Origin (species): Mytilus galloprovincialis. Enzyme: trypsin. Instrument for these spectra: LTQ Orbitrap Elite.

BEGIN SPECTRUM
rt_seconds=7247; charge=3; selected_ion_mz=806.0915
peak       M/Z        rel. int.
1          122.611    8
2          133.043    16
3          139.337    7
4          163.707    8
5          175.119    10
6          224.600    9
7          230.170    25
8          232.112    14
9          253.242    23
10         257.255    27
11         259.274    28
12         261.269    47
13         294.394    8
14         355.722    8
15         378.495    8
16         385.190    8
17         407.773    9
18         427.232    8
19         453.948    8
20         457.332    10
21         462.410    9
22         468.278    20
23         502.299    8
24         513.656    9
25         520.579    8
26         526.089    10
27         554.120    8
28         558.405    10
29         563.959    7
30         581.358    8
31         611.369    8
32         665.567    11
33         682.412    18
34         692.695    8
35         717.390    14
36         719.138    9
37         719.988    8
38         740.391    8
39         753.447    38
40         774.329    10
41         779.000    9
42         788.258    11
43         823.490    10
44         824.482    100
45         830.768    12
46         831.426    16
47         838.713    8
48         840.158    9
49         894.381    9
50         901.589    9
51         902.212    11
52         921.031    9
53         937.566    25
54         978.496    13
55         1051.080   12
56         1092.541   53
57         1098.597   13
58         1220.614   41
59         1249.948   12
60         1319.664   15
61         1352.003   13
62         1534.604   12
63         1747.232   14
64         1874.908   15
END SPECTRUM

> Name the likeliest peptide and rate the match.
(+229.16)-HTLTAAIC(+57.02)VQNFNSQVVER
Confidence: 99%

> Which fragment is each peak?
ion	m/z
y1	175.119
y4	502.299
y6	717.390
y7	831.426
y8	978.496
y9	1092.541
y10	1220.614
y11	1319.664
b2	468.278
b3	581.358
b4	682.412
b5	753.447
b6	824.482
b7	937.566
immonium C(cam)	133.043
cleaved tag	230.170

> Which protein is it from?
Actin-related protein 2/3 complex subunit 4 (MGAL_10B047496, A0A8B6DGJ7), residues 19 to 37.

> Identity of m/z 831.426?
m/z 831.426 = y7; the last 7 residues (NSQVVER), charge 1+.

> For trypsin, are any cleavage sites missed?
Zero missed sites.

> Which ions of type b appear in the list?
b2, b3, b4, b5, b6 and b7.